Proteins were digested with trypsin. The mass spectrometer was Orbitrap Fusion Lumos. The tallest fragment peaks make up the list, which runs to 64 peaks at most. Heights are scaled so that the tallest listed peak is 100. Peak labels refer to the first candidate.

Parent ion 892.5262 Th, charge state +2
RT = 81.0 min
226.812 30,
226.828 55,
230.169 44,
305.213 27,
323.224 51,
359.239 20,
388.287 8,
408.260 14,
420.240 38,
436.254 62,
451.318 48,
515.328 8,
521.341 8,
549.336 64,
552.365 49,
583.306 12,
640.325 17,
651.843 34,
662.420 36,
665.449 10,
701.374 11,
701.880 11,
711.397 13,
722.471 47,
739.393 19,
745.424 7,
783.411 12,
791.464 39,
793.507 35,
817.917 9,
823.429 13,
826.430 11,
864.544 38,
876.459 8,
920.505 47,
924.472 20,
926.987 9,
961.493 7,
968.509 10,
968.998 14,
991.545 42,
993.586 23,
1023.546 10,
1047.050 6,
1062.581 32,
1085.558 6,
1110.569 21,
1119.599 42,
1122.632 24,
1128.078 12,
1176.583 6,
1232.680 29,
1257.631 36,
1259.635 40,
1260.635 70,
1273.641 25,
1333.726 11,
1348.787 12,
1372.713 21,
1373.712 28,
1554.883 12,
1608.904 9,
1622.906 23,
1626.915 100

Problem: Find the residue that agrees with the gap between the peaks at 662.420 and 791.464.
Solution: A difference of 129.044 is observed; it matches glutamate (E), residue mass 129.043.

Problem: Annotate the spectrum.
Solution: 305.213 whole tag, 408.260 a1, 436.254 b1, 451.318 y1, 521.341 a2, 549.336 b2, 552.365 y2, 662.420 b3, 665.449 y3, 722.471 y4, 791.464 b4, 793.507 y5, 864.544 y6, 920.505 b5, 991.545 b6, 993.586 y7, 1062.581 b7, 1119.599 b8, 1122.632 y8, 1232.680 b9, 1333.726 b10, 1348.787 y10

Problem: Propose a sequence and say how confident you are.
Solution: [+304.2071]-MLIEEAAGITK[+304.2071]
Confidence in the match: 0.99

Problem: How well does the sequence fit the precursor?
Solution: The deviation from the calculated m/z of 892.5278 is -1.8 ppm.

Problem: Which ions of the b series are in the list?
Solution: b1, b2, b3, b4, b5, b6, b7, b8, b9 and b10.

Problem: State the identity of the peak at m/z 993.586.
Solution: Peak at m/z 993.586, assigned y7: the last 7 residues (EAAGITK), charge 1+.

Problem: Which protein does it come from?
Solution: Chromosome partition protein Smc (smc, Q6MNS9), residues 162 to 172.